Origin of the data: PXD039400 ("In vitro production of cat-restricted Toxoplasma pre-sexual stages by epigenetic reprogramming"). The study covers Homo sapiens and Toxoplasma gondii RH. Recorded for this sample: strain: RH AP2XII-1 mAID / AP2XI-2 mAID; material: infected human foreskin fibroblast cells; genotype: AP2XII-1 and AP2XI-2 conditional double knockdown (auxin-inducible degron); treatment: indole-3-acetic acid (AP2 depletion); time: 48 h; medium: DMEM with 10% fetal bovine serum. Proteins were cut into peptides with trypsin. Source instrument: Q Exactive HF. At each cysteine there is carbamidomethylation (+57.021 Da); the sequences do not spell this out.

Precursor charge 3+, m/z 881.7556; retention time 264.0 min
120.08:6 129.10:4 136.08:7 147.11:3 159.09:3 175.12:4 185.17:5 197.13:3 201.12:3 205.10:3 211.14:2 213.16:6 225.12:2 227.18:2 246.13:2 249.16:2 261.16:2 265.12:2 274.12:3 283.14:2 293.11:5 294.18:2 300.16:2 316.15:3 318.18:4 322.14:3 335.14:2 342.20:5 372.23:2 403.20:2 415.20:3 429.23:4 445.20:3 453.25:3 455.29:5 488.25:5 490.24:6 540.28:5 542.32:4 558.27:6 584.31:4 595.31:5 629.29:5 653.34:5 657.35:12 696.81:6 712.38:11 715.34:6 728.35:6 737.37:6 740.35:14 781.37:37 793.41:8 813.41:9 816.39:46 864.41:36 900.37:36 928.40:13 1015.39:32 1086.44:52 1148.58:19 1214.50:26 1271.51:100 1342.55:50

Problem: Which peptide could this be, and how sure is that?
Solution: VIEISDIILGTM[Oxidation]AGGAADCSYWER
Estimated probability: 0.99

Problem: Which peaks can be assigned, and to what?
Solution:
ion	m/z
y1 +R	175.12
y3 +WE	490.24
y5 +SY	740.35
y6 +C	900.37
y7 +D	1015.39
y8 +A	1086.44
y10 +GA	1214.50
y11 +G	1271.51
y12 +A	1342.55
b2 +VI	213.16
b3 +E	342.20
b4 +I	455.29
b5 +S	542.32
b6 +D	657.35
y17-18(2+)	928.40
a2	185.17
internal IS	201.12
internal II	227.18
internal ISDI	429.23
Imm-Y	136.08

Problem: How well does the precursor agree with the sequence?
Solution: The expected m/z is 881.7525, making the error +3.5 ppm.

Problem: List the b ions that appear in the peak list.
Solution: b2, b3, b4, b5 and b6.